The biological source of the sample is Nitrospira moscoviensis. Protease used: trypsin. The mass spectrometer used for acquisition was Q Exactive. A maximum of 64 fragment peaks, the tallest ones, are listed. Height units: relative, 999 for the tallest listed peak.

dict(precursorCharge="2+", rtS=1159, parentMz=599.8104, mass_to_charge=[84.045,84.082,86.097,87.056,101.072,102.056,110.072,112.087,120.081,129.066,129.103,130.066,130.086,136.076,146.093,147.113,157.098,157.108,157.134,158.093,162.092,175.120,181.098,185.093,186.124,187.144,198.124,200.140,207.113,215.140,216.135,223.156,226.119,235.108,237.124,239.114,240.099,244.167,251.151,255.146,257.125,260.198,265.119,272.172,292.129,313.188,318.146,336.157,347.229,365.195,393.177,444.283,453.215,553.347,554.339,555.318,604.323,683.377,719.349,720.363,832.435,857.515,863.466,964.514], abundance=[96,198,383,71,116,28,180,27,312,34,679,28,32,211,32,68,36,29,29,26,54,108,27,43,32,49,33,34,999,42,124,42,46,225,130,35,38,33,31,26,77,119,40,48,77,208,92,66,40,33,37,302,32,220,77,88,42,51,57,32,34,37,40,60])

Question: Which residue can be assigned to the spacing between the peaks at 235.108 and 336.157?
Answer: Observed difference: 101.049. Matching residue: threonine (T). Residue mass: 101.048.

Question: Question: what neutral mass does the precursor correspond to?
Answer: The neutral mass is 1197.606 Da, from (m/z − 1.00728) × 2.

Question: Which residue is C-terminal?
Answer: Leucine or isoleucine [L/I].

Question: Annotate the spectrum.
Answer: y2 260.198, y3 347.229, y4 444.283, y7 863.466, y8 964.514, b2 235.108, b3 336.157, y5-NH3 555.318, y6-NH3 683.377, b3-H2O 318.146, a2 207.113, int(PS-CO) 157.098, int(PS) 185.093, int(QP-CO) 198.124, int(SK) 216.135, int(QP) 226.119, int(TY-CO) 237.124, int(QQ) 257.125, int(TY) 265.119, int(YQ) 292.129, int(PSK) 313.188, int(TYQ) 393.177, imm Q-NH3 84.045, imm K-NH3 84.082, imm L/I 86.097, imm Q 101.072, imm F 120.081, imm Y 136.076

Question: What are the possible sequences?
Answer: SFTYQQPSKL (prob. 99%)

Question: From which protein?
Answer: Large ribosomal subunit protein bL34 (rpmH, A0A0K2G6X0), residues 2 to 11.

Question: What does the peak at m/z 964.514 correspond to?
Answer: The annotation at m/z 964.514 is y8, which stands for the last 8 residues (TYQQPSKL), charge 1+.

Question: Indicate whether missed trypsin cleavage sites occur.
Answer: 1 found, after K9.